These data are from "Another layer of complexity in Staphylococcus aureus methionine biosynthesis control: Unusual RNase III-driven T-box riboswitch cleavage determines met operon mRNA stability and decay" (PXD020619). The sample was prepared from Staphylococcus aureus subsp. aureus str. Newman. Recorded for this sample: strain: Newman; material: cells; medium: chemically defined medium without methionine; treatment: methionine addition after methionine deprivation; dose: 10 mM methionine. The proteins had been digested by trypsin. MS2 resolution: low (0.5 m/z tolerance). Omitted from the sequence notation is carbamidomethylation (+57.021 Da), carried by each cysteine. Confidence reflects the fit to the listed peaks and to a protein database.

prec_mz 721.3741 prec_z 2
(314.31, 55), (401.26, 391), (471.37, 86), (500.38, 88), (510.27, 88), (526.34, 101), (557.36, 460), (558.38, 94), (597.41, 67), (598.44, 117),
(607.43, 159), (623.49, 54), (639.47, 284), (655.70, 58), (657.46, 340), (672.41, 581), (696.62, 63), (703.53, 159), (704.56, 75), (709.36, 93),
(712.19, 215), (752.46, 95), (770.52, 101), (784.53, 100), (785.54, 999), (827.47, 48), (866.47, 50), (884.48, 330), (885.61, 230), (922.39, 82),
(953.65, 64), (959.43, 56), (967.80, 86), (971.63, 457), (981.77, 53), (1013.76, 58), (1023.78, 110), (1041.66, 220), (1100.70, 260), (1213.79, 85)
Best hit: IDIESVLDGVSER[Label:13C(6)15N(4)]
Confidence: 0.99
Also possible: none close
Elemental formula: C54[13C]6H102N12[15N]4O24
Monoisotopic mass: 1440.7336 Da
Mass error: +0.1 ppm
Cleavages seen: 9 of 12
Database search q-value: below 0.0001
Species: Staphylococcus aureus
Peak identities:
401.26 → y3+
471.37 → b4+
500.38 → y4+
557.36 → y5+
558.38 → b5+
598.44 → y11-H2O++
607.43 → y11++
639.47 → b6-H2O+
657.46 → b6+
672.41 → y6+
752.46 → b7-H2O+
770.52 → b7+
785.54 → y7+
866.47 → y8-H2O+
884.48 → y8+
953.65 → y9-H2O+
971.63 → y9+
1013.76 → a10+
1041.66 → b10+
1100.70 → y10+
1213.79 → y11+